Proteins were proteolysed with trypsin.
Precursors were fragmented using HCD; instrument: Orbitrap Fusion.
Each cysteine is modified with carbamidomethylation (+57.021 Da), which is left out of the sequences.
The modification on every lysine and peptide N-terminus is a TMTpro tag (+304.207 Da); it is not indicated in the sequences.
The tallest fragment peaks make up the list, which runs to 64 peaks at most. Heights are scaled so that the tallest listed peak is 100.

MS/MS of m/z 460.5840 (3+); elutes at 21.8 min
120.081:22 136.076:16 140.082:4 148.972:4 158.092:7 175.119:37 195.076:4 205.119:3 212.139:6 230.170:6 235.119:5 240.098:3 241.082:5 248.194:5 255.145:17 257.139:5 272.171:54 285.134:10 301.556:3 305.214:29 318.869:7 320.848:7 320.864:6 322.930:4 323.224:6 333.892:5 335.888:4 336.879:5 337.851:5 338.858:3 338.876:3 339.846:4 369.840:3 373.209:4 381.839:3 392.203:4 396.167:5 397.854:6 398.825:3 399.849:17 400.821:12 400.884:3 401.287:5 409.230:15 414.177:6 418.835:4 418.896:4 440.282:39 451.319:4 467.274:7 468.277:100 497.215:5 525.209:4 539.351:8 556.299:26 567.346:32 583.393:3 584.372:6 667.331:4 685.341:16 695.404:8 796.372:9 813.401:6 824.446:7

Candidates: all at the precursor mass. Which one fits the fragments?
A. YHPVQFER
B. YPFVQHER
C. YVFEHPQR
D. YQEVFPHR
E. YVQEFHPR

Candidate E: YVQEFHPR. Matched b and y ions stand at 2 for A, 2 for B, 4 for C, 6 for D and 11 for E.

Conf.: confident
Annotation: 468.277: b_1, 272.171: y_2, 440.282: a_1, 175.119: y_1, 567.346: b_2, 305.214: cleaved tag, 556.299: y_4, 120.081: immonium F, 255.145: y_2-NH3, 685.341: y_5, 136.076: immonium Y, 409.230: y_3, 285.134: internal-FH, 796.372: y_6-NH3, 695.404: b_3, 539.351: a_2, 824.446: b_4, 158.092: y_1-NH3, 813.401: y_6, 414.177: internal-EFH, 235.119: internal-HP, 257.139: internal-FH-CO, 396.167: internal-EFH-H2O, 667.331: y_5-H2O, 392.203: y_3-NH3, 205.119: y_3^2+